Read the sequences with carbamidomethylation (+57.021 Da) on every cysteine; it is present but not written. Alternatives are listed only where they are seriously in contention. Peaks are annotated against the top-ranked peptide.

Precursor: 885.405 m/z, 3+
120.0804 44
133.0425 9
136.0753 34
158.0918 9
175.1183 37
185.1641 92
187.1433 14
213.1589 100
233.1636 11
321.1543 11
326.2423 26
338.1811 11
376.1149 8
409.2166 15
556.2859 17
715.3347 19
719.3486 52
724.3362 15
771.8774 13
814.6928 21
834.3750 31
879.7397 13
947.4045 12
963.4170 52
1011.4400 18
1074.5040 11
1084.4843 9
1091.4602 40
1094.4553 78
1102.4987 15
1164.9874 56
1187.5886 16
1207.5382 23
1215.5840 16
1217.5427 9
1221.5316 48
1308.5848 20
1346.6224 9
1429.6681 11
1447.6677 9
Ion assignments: none
Possible identities: none found

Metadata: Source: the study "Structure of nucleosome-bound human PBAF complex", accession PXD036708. Sampled organism(s): Homo sapiens. Sample conditions: strain: Expi293F; material: purified recombinant PBAF complex bound to acetylated nucleosome; treatment: DSS cross-linking with ADP-BeF3. Protein cleavage by trypsin. Which instrument and fragmentation? Q Exactive and HCD.